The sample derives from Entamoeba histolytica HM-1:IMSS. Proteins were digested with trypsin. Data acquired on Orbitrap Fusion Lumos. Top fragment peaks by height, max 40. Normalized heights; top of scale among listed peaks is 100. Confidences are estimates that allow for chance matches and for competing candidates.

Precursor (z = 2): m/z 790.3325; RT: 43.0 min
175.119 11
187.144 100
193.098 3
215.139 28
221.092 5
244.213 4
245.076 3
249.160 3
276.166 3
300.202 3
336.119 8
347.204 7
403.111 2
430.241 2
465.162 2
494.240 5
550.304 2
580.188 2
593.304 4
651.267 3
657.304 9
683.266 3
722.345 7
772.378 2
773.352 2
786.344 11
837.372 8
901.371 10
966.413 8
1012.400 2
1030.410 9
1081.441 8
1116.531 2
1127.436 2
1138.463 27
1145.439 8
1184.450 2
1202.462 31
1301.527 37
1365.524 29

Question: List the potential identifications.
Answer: TIYGDEDEYM(+15.99)ATR
Certainty: almost certain

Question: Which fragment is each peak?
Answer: a(2) = 187.144 | y(11)-CH4SO = 1301.527 | y(10) = 1202.462 | y(11) = 1365.524 | b(2) = 215.139 | y(10)-CH4SO = 1138.463 | y(1) = 175.119 | y(6) = 786.344 | y(7) = 901.371 | y(5) = 657.304 | y(8) = 1030.410 | y(8)-CH4SO = 966.413 | y(7)-CH4SO = 837.372 | int. YGD = 336.119 | y(9)-CH4SO = 1081.441 | y(9) = 1145.439 | y(3) = 347.204 | y(6)-CH4SO = 722.345 | y(4) = 494.240 | int. YG = 221.092 | y(5)-CH4SO = 593.304 | int. YG-CO = 193.098 | int. DE = 245.076 | y(11)-CH4SO++ = 651.267 | y(2) = 276.166 | y(11)++ = 683.266 | y(4)-CH4SO = 430.241 | int. YGDE = 465.162 | y(8)-H2O = 1012.400 | y(10)-H2O = 1184.450 | y(9)-H2O = 1127.436

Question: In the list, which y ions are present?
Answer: y1, y2, y3, y4, y5, y6, y7, y8, y9, y10 and y11.

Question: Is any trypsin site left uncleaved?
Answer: No missed sites.

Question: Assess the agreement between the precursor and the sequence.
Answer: Using the theoretical m/z of 790.3327, one obtains an error of -0.2 ppm.

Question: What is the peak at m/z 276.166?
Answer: The m/z 276.166 peak is y(2), meaning the last 2 residues (TR), charge 1+.